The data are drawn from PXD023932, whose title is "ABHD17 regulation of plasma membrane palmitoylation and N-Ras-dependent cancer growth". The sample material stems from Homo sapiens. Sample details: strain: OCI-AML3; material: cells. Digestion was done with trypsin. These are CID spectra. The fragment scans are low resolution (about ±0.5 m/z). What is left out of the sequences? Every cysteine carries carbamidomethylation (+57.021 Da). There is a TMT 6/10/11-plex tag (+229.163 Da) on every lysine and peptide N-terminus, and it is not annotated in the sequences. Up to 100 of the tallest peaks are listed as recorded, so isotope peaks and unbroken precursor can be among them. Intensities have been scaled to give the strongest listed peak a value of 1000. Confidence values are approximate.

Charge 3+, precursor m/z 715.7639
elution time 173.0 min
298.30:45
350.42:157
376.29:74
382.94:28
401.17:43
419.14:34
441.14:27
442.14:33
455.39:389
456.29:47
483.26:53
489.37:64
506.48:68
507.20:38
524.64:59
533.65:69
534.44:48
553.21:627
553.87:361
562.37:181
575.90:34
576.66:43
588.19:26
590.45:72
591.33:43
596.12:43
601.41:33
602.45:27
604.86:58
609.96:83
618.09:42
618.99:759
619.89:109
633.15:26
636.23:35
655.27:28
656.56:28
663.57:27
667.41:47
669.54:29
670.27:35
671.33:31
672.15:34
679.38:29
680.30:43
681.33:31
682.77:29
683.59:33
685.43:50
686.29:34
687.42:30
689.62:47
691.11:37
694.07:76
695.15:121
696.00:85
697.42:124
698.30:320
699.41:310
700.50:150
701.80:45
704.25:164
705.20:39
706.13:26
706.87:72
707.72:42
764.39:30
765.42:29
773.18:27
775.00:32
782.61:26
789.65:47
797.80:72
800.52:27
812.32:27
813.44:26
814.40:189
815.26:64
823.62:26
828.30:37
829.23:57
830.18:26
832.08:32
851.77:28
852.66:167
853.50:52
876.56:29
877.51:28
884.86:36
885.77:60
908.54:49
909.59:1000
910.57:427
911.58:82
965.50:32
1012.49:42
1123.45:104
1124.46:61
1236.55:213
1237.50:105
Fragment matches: 350.42 y4++, 376.29 y1, 455.39 y6++, 489.37 y2, 553.21 b9-H2O++, 562.37 b9++, 609.96 b10-H2O++, 618.99 b10++, 699.41 y4, 700.50 y4 iso1, 909.59 y6, 910.57 y6 iso1, 965.50 b7, 1123.45 b9, 1124.46 b9 iso1, 1236.55 b10, 1237.50 b10 iso1
Top candidate: FMDASALTGIPLPLIK
Conf.: 99%
Error: +0.6 ppm | Bond coverage: 6 of 15 | Species: Homo sapiens | Neutral mass: 2144.270 Da | Stretches of unproven order: F1-L7, T8-G9, P11-L12, P13-L14